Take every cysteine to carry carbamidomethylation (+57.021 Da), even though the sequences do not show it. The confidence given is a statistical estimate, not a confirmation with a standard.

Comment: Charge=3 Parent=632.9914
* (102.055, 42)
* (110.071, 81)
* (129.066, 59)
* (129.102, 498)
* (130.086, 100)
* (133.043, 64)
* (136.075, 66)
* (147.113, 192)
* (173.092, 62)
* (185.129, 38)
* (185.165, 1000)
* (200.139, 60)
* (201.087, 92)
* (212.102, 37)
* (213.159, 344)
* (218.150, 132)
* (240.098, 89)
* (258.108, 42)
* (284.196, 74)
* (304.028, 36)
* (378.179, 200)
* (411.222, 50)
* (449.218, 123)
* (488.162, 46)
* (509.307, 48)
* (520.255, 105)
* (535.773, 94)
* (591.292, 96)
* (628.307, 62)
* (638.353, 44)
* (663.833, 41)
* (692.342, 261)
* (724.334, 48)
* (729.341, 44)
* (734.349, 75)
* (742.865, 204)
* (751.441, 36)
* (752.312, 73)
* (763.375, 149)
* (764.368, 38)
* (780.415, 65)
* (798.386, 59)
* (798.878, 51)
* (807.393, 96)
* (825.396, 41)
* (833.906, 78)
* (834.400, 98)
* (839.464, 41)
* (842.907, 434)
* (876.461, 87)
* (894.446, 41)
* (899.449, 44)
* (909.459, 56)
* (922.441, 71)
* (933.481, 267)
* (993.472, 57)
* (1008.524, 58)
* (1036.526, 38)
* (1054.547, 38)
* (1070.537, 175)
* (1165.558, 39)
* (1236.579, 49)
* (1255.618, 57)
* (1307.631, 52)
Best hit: VIAETGAGQHGLATAAACAK
Conf.: 0.99
Other candidates: none close
Modifications: only the fixed ones | Formula: C79H133N25O27S | Monoisotopic mass: 1895.9523 Da | Matched intensity: 81% | Bonds covered: 17 of 19 | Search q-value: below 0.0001 | Order taken from the database: T5-G6, G8-Q9
Marked peaks: {"imm(E)": 102.06, "imm(H)": 110.07, "int(GA)": 129.07, "y1-H2O": 129.10, "y1-NH3": 130.09, "imm(C(cam))": 133.04, "y1": 147.11, "int(AT)": 173.09, "int(IA)": 185.13, "a2": 185.17, "y2-H2O": 200.14, "int(AE)": 201.09, "b2": 213.16, "y2": 218.15, "b3": 284.20, "y3": 378.18, "y4": 449.22, "y5": 520.26, "y11(2+)": 535.77, "y6": 591.29, "y13(2+)": 628.31, "y14(2+)": 663.83, "y7": 692.34, "y16-NH3(2+)": 734.35, "y16(2+)": 742.87, "y8": 763.38, "y17-H2O(2+)": 798.39, "y17-NH3(2+)": 798.88, "y17(2+)": 807.39, "y18-H2O(2+)": 833.91, "y18-NH3(2+)": 834.40, "y18(2+)": 842.91, "y9": 876.46, "y19(2+)": 899.45, "y10": 933.48, "y11": 1070.54, "y13": 1255.62}

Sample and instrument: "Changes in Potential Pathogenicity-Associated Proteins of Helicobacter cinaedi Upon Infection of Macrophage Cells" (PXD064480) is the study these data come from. Sample origin: Helicobacter cinaedi CCUG 18818 = ATCC BAA-847. Recorded for this sample: strain: ATCC BAA-847. The sample was digested using trypsin. Mass spectrometer used: Q Exactive HF.